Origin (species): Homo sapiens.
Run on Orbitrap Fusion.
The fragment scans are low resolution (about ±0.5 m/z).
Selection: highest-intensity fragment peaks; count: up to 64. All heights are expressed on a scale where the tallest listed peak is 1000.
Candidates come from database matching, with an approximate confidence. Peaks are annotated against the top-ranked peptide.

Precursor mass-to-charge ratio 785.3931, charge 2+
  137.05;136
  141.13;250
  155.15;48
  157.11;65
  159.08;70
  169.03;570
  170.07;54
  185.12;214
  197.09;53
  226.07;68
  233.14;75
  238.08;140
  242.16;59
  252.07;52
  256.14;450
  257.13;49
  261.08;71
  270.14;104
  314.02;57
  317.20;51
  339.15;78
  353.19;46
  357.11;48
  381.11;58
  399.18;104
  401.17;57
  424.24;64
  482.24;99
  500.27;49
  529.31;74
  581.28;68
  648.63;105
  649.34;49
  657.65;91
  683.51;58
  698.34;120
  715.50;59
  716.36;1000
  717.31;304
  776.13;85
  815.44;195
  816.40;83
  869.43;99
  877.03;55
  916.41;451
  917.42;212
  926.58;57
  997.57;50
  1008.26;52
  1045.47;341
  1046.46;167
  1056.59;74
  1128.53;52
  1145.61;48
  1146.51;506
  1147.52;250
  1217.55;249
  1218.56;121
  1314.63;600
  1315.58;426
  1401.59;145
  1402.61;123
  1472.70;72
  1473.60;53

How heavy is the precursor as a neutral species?
Multiplying (m/z − 1.00728) by 2 gives a neutral mass of 1568.772 Da.

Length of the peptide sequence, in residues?
Its length is 15 residues.

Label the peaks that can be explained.
y1 185.12, y2 314.02, y3 401.17, y6 716.36, y7 815.44, y8 916.41, y9 1045.47, y10 1146.51, y11 1217.55, y12 1314.63, y12++ 657.65, y13 1401.59, y14 1472.70, b2 169.03, b3 256.14, b4 353.19, b5 424.24, y6-H2O 698.34, y7-H2O++ 399.18, y10-H2O 1128.53, b3-H2O 238.08, a2 141.13, precursor-H2O++ 776.13, y6 13C 717.31, y7 13C 816.40, y8 13C 917.42, y9 13C 1046.46, y10 13C 1147.52, y11 13C 1218.56, y12 13C 1315.58, y13 13C 1402.61, y14 13C 1473.60

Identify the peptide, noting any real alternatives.
PASPATETVPAFSER[Label:13C(6)15N(4)]
Assignment confidence: confident
Alternative assignments: none

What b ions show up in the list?
b2, b3, b4 and b5.